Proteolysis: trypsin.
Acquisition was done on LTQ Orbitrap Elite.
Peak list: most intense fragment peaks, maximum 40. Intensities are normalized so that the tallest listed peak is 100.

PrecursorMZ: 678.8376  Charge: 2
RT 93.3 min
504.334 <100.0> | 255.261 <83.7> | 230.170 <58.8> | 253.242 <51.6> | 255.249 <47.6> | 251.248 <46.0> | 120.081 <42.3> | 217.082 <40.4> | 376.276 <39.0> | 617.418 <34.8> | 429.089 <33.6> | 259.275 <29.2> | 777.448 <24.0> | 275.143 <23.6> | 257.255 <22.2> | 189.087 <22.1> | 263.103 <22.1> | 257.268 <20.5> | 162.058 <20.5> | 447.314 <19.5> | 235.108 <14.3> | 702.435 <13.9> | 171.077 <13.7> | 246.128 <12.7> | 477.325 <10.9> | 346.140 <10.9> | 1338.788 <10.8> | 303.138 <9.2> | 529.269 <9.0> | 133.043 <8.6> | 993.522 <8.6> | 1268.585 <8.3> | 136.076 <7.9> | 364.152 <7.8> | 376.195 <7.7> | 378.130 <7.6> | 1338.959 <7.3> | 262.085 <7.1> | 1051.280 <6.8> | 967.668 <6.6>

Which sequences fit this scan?
TDFDTC[Carbamidomethyl]LGAK[TMT6plex], 0.99

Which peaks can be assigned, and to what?
120.081 (immonium F), 133.043 (immonium C(cam)), 189.087 (a2), 217.082 (b2), 230.170 (intact tag), 346.140 (b3-H2O), 364.152 (b3), 376.276 (y1), 378.130 (int(DFD)), 447.314 (y2), 504.334 (y3), 617.418 (y4), 777.448 (y5), 993.522 (y7)

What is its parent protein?
aconitate hydratase (A0A3Q2DEW0), residues 391 to 400.

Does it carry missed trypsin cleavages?
No.

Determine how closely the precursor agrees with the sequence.
The error is +0.9 ppm relative to the theoretical m/z of 678.8370.